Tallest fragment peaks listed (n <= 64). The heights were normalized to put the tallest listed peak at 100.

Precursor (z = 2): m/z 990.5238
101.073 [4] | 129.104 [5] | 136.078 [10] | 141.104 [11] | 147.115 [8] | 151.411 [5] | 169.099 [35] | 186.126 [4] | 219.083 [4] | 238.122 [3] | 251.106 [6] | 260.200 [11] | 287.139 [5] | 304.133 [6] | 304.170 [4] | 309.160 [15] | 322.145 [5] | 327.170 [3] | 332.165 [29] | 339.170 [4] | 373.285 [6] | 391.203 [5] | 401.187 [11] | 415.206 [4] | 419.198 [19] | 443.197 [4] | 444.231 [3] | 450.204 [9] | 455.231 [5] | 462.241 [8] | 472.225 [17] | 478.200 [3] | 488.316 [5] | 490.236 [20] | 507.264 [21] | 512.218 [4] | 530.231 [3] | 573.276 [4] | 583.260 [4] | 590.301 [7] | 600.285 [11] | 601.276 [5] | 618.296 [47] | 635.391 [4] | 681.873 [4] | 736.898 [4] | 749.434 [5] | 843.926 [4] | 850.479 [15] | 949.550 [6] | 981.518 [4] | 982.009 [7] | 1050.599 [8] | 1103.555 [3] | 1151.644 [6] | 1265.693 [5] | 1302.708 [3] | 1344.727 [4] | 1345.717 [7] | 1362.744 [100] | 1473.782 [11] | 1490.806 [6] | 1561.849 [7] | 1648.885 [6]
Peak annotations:
y1 147.115
y2 260.200
y3 373.285
y4 488.316
y5 635.391
y6 749.434
y7 850.479
y8 949.550
y9 1050.599
y10 1151.644
y11 1265.693
y12 1362.744
y12 2+ 681.873
y13 1490.806
y14 1561.849
y15 1648.885
b2 169.099
b3 332.165
b4 419.198
b5 490.236
b6 618.296
y1-H2O 129.104
y12-H2O 1344.727
y12-NH3 1345.717
y13-NH3 1473.782
y13-H2O 2+ 736.898
b4-H2O 401.187
b5-H2O 472.225
b6-H2O 600.285
b6-NH3 601.276
a2 141.104
a3 304.170
a4 391.203
a5 462.241
a6 590.301
p-H2O 2+ 981.518
p-NH3 2+ 982.009
int. YS 251.106
int. SAQ 287.139
int. AYS-H2O 304.133
int. AYS 322.145
int. YSAQ 450.204
int. TNFD 478.200
immonium Q 101.073
immonium Y 136.078
Top candidate: PAYSAQPNTTVTNFDILK
Probability: 0.99
Also possible: none
PTMs: none
Molecular formula: C89H138N22O29
Monoisotopic mass: 1979.0000 Da
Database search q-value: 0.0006
Measured neutral mass: 1979.033 Da
Residues whose order the peaks leave open: P1-A2

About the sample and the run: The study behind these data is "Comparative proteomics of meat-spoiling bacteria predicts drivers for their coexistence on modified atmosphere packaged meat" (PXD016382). Sample details: material: bacterial cells; medium: meat simulation medium; time: exponential growth phase. The enzyme used for digestion was trypsin. Run on Q Exactive HF-X, fragmented with HCD.